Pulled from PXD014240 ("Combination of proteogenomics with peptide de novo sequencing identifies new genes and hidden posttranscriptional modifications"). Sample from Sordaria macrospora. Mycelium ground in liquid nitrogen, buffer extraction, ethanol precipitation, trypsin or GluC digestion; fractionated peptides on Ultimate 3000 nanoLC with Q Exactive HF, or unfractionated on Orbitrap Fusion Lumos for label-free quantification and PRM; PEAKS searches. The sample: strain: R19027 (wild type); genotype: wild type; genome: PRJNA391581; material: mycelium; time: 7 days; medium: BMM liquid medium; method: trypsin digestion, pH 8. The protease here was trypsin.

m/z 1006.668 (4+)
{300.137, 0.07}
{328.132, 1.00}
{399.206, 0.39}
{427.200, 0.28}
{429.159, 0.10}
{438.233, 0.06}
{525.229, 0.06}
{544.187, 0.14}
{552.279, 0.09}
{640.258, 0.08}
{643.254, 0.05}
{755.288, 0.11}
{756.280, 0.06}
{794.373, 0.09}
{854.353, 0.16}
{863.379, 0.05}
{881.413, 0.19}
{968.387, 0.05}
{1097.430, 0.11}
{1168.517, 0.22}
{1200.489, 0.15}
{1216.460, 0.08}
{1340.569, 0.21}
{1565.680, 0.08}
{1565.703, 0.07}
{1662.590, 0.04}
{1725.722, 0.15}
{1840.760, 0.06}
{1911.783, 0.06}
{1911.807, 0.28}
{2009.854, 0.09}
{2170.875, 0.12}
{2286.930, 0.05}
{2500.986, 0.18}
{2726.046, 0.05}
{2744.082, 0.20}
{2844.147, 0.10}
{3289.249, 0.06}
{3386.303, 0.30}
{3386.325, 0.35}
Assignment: C[Pyro-carbamidomethyl]IAVPNPSEDDVNETNDC[Carbamidomethyl]VADC[Carbamidomethyl]PKGDGTESGNANYQK 0.70
Precursor neutral mass: 4022.643 Da
Ions assigned: a3 = 300.137; b3 = 328.132; a4 = 399.206; b4 = 427.200; internal PSED = 429.159; y3 = 438.233; internal PNPSE = 525.229; internal PSEDD = 544.187; y4 = 552.279; internal PNPSED = 640.258; internal PSEDDV = 643.254; y7 = 794.373; y16-H2O 2+ = 854.353; y16 2+ = 863.379; y8 = 881.413; y11 = 1168.517; y22 2+ = 1200.489; y13 = 1340.569; y15 = 1565.703; y16 = 1725.722; y17 = 1840.760; y18 = 1911.807; y20 = 2170.875; y23 = 2500.986; y25-H2O = 2726.046; y25 = 2744.082; y30 = 3289.249; y31 = 3386.325